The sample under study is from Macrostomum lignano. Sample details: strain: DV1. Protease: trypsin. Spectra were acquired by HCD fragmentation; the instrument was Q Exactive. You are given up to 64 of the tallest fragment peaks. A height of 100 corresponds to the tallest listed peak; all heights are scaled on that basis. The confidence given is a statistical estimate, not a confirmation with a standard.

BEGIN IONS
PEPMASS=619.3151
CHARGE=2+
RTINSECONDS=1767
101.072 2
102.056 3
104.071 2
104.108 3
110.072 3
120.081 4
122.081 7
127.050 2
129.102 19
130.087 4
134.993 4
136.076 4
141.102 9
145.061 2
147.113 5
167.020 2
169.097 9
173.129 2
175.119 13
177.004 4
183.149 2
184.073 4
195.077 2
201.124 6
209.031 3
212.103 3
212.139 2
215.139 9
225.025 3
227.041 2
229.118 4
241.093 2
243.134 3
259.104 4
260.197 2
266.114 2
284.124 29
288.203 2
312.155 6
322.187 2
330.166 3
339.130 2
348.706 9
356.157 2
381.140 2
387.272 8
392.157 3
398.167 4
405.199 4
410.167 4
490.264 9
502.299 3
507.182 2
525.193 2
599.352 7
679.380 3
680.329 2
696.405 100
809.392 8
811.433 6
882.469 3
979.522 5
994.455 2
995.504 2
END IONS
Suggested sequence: GSNPADPPDVIR
Confidence in the match: high
Modified residues: none | Molecular formula: C52H84N16O19 | Error: +4.7 ppm | Intensity explained: 64%
Labelled peaks:
- 127.05: b2-H2O+
- 141.10: int. PA-CO
- 145.06: b2+
- 169.10: int. PA
- 175.12: y1+
- 212.10: int. NP
- 241.09: b3-H2O+
- 259.10: b3+
- 284.12: int. PAD
- 288.20: y2+
- 312.16: int. PDV
- 339.13: b4-NH3+
- 348.71: y6++
- 356.16: b4+
- 387.27: y3+
- 398.17: int. NPAD
- 410.17: b5-NH3+
- 490.26: y9++
- 502.30: y4+
- 525.19: b6-NH3+
- 599.35: y5+
- 679.38: y6-NH3+
- 696.41: y6+
- 811.43: y7+
- 882.47: y8+
- 979.52: y9+